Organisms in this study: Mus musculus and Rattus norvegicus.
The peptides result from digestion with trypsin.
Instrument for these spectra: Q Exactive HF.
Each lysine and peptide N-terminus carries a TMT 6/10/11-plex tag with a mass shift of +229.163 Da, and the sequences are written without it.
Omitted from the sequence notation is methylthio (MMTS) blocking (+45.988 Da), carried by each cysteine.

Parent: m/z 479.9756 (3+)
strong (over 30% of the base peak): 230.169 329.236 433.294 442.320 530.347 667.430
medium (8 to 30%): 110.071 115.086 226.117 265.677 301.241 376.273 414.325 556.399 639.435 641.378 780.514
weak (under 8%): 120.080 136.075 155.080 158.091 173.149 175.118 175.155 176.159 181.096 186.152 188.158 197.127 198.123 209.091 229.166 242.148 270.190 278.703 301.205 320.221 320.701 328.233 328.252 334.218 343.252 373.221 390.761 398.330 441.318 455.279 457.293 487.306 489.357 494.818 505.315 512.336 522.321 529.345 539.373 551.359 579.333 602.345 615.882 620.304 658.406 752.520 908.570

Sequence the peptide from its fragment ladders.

The precursor sits at m/z 479.9756 with charge 3+, so the neutral mass is 1436.905 Da.

y ladder (C-terminus first), start = water + proton (19.018):
y1 376.273: +357.255 = K(+229.16)
y2 433.294: +57.021 = G
y3 530.347: +97.053 = P
y4 658.406: +128.059 = Q
MH+ - last y ion: 779.51 = an unresolved gap

b-ion ladder, read starting at the N-terminus, from a single proton (1.007):
b1 329.236: +328.229 = V with the terminal +229.16
b2 442.320: +113.084 = L/I
b3 539.373: +97.053 = P
b4 667.430: +128.057 = Q
b5 780.514: +113.084 = L/I
b6 908.570: +128.056 = Q
End of the b ladder to MH+ - H2O: 511.33 = an unresolved gap

Match = VLPQLQPGK, mass (calc.) = 1436.912 Da. The masses do not tell L from I, so that choice is not read from the ladders.

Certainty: high, 99%
Ions assigned: internal PG at 155.080, internal PQ-CO at 198.123, internal PQ at 226.117, intact tag at 230.169, internal QL at 242.148, y3²⁺ at 265.677, a1 at 301.241, b1 at 329.236, y1 at 376.273, a2 at 414.325, y2 at 433.294, b2 at 442.320, y3-H2O at 512.336, y3 at 530.347, b3 at 539.373, a4 at 639.435, y4-NH3 at 641.378, y4 at 658.406, b4 at 667.430, a5 at 752.520, b5 at 780.514, b6 at 908.570